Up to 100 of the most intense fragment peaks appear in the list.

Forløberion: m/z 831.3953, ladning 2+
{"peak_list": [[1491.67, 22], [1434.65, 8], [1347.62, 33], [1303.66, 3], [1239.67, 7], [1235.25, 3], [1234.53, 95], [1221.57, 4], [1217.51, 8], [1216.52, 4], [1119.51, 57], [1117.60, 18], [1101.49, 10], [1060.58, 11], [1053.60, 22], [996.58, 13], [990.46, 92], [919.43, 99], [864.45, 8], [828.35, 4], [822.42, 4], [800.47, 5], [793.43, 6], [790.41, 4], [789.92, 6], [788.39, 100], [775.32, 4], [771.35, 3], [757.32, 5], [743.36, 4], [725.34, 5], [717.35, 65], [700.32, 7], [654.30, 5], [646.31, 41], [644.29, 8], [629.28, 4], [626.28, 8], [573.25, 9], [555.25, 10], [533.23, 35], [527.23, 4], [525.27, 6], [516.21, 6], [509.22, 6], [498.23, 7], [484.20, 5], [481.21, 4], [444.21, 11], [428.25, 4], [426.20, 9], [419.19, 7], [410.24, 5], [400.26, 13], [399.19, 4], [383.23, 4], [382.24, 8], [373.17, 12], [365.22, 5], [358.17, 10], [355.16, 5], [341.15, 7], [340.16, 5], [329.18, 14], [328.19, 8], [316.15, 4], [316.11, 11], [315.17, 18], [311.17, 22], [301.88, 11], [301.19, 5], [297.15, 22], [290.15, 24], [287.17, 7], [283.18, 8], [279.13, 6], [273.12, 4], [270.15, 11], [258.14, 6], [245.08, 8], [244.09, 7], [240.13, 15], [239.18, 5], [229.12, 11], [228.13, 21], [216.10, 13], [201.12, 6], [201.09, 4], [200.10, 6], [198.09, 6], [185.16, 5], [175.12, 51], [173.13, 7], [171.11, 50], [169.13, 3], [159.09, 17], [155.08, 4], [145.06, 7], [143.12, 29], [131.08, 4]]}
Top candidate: VAGSLDEAMAALNEDR
How sure: 99%
Mods: none | Intensity explained: 74% | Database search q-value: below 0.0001 | Stretches of unproven order: V1-A2
Annotated peaks:
ion	m/z
a2+	143.12
int(GS)	145.06
b2+	171.11
int(SL-CO)	173.13
y1+	175.12
int(AGS-H2O)	198.09
int(EA)	201.09
int(SL)	201.12
int(AGS)	216.10
b3+	228.13
int(LD)	229.12
int(GSL-H2O)	240.13
int(NE)	244.09
int(DE)	245.08
int(GSL)	258.14
y2-NH3+	273.12
a4+	287.17
y2+	290.15
b4-H2O+	297.15
b4+	315.17
int(DEA)	316.11
int(AGSL)	329.18
int(GSLD)	373.17
a5+	400.26
b5-H2O+	410.24
y3+	419.19
b5+	428.25
y4-NH3+	516.21
b6-H2O+	525.27
y4+	533.23
y5+	646.31
b7-H2O+	654.30
y6-NH3+	700.32
y6+	717.35
b8-H2O+	725.34
y7-NH3+	771.35
y7+	788.39
y8+	919.43
y9+	990.46
y10-H2O+	1101.49
y10+	1119.51
y11-H2O+	1216.52
y11-NH3+	1217.51
y11+	1234.53
y12+	1347.62
y13+	1434.65
y14+	1491.67

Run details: Protease: trypsin. Instrument: Q Exactive, HCD.